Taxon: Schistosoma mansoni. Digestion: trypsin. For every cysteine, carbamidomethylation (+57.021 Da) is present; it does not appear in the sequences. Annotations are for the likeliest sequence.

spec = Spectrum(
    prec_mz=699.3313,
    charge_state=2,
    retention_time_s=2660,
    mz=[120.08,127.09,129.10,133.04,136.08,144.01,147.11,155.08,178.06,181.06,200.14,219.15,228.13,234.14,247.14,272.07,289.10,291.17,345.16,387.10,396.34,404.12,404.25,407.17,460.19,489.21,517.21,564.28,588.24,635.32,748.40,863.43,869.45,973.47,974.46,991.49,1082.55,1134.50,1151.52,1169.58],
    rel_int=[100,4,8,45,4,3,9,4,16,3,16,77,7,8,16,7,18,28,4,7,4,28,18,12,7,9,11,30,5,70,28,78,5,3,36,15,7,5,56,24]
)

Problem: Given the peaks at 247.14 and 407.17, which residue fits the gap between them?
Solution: A difference of 160.03 is observed; it matches cysteine (C) with carbamidomethylation, residue mass 160.03.

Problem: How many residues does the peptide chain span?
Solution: Number of residues: 12.

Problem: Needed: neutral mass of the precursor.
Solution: 1396.648 Da, where the mass equals 2 times (m/z − 1.00728).

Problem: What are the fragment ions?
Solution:
ion	m/z
y1	147.11
y2	234.14
y3	291.17
y4	404.25
y5	564.28
y6	635.32
y7	748.40
y8	863.43
y9	991.49
y10	1151.52
b2	247.14
b3	407.17
y1-H2O	129.10
y9-H2O	973.47
y9-NH3	974.46
a2	219.15
CQ internal	289.10
IAC internal	345.16
CQD internal	404.12
DIAC internal	460.19
CQDI internal	517.21
immonium F	120.08
immonium C(cam)	133.04

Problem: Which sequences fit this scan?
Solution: FVCQDIACIGSK
Confidence: 99%
Runners-up: none found

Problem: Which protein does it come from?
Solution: Small ribosomal subunit protein eS17 (G4VH80), residues 33 to 44.

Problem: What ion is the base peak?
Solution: The ion immonium F gives the peak at m/z 120.08; it corresponds to the immonium ion of phenylalanine.